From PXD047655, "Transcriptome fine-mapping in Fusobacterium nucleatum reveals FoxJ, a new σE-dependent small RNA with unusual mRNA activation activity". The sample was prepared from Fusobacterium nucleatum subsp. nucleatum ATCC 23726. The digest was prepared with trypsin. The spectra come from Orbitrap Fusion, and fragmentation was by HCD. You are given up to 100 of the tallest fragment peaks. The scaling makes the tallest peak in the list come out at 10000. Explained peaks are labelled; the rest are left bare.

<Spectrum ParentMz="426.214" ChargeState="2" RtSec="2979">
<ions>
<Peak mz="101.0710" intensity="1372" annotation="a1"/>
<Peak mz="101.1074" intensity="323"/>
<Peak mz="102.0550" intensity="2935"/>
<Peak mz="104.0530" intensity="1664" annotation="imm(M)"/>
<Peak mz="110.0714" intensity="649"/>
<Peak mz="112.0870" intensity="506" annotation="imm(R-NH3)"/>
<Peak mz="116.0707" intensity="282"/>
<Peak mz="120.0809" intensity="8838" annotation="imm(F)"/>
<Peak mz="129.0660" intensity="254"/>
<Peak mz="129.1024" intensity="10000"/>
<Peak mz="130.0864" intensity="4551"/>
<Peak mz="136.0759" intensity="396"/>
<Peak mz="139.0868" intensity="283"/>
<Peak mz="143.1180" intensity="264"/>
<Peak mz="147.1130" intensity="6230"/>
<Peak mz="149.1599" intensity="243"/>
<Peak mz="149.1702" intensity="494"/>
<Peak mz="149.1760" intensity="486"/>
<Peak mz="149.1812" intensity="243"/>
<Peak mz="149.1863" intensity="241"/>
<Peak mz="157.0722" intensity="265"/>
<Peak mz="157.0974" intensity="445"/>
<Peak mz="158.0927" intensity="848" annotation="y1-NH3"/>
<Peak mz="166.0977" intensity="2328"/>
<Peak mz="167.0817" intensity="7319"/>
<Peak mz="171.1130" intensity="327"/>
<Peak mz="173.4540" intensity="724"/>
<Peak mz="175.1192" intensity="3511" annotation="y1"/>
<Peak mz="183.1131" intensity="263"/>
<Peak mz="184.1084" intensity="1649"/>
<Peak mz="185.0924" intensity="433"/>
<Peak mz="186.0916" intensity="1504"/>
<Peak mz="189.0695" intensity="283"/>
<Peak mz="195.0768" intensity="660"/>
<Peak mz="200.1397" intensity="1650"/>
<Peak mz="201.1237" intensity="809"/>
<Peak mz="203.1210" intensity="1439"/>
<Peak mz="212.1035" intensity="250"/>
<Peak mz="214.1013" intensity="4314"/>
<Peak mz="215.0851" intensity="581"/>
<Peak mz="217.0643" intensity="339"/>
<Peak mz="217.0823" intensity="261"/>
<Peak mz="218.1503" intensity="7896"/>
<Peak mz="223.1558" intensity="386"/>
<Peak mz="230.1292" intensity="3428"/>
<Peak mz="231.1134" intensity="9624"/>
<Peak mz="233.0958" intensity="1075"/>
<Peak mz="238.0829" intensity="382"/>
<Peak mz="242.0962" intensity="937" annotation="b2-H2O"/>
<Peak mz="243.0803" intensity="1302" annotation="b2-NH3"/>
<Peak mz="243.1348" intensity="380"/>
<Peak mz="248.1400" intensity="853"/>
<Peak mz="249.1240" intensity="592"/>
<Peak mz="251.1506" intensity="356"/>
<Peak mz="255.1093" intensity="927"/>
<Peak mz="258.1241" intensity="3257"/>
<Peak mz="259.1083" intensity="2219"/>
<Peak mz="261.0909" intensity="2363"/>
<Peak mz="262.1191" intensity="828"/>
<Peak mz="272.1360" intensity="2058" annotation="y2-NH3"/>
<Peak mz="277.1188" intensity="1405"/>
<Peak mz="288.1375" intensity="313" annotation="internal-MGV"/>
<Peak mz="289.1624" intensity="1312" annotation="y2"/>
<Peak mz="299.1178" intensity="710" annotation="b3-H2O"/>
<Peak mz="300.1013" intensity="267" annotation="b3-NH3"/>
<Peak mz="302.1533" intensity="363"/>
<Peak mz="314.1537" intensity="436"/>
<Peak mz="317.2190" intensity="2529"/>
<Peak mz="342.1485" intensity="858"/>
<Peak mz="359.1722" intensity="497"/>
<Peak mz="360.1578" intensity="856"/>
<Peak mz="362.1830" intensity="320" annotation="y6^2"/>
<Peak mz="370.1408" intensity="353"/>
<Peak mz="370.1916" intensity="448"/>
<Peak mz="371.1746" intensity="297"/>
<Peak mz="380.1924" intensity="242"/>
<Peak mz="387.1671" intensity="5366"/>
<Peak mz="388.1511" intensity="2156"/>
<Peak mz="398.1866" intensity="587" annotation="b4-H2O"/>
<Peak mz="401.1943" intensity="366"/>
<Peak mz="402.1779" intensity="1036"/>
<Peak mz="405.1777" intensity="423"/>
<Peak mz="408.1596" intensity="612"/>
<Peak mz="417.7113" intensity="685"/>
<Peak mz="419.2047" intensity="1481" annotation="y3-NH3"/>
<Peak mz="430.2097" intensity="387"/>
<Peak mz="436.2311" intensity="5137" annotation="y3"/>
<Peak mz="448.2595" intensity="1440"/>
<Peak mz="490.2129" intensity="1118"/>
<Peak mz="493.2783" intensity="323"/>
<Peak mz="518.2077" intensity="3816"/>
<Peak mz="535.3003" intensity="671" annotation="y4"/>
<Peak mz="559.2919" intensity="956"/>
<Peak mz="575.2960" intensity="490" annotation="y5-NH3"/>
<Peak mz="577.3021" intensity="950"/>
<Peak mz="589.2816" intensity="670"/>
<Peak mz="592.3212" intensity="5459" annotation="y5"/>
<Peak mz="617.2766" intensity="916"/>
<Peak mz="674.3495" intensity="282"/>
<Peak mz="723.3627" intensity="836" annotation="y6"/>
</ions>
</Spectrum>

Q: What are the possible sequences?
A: QMGVFNR [high]
Likely interfering peptide: QFEMVAK, charge 2, m/z 426.72; its peaks: y1 147.1130, y2 218.1503, y3 317.2190, b3 405.1777, y4 448.2595, y5 577.3021